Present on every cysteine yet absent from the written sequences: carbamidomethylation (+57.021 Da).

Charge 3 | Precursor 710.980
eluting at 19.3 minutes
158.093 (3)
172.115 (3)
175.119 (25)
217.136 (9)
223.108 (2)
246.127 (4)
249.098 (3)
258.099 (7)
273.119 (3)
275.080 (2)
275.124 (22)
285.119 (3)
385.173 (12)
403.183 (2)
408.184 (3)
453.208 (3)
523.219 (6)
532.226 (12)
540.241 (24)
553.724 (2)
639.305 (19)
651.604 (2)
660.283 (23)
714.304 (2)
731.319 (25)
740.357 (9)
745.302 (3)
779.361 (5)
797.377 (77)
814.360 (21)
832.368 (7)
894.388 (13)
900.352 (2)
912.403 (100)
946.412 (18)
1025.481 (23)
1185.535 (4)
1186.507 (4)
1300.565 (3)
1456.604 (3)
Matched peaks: y1 175.119, y3 453.208, y4 540.241, y5 639.305, y6 740.357, y7 797.377, y8 912.403, y9 1025.481, b2 275.124, b3 403.183, b4 532.226, b5 660.283, b6 731.319, b7 832.368, b8 946.412, b9^2 553.724, y1-17 158.093, y2-17 273.119, y4-17 523.219, y7-18 779.361, y8-18 894.388, b3-18 385.173, b7-18 814.360, internal-NC 275.080
Putative peptide: HHQEQATNCIDGTVSYDR - 0.99
PTMs: only the fixed ones
Explained intensity: 89%
Cleavages seen: 15 of 17
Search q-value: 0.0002
Precursor neutral mass: 2129.918 Da

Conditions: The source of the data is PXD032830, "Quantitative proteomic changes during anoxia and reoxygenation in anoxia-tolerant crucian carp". Tissue lysis, acetone precipitation, reduction and alkylation, trypsin digestion, ZipTip C18 cleanup; nano-LC on a 50 cm PepMap C18 column with a Q Exactive, data-dependent top-10 HCD, label-free quantification. The sample: organism: Carassius carassius. Proteins were digested with trypsin. Analysis was carried out on Q Exactive.